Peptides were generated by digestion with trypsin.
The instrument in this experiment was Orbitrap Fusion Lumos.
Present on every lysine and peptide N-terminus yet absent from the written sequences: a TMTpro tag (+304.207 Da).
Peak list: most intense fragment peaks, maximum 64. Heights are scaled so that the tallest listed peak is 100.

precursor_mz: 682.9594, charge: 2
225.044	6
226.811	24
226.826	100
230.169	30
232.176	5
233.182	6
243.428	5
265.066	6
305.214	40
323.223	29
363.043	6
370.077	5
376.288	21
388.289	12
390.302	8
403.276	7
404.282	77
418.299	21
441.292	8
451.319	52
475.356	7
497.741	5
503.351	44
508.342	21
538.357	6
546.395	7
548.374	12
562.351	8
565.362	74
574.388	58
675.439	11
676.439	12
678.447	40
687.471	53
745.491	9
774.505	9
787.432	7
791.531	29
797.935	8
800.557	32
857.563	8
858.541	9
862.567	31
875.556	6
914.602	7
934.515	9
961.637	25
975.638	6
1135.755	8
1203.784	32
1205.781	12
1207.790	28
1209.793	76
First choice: VVALLGGK (99%)
Modifications: only the fixed ones
Elemental formula: C51[13C]14H115N11[15N]4O15
Monoisotopic mass: 1363.9048 Da
Precursor error: -0.4 ppm
Explained intensity: 53%
Cleavages seen: 7 of 7
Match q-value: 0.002
Measured neutral mass: 1363.904 Da
Stretches of unproven order: none
Peak annotations: 451.319 (y1); 508.342 (y2); 565.362 (y3); 678.447 (y4); 791.531 (y5); 862.567 (y6); 961.637 (y7); 404.282 (b1); 503.351 (b2); 574.388 (b3); 687.471 (b4); 800.557 (b5); 914.602 (b7); 774.505 (y5-NH3); 376.288 (a1); 475.356 (a2); 546.395 (a3); 305.214 (intact tag)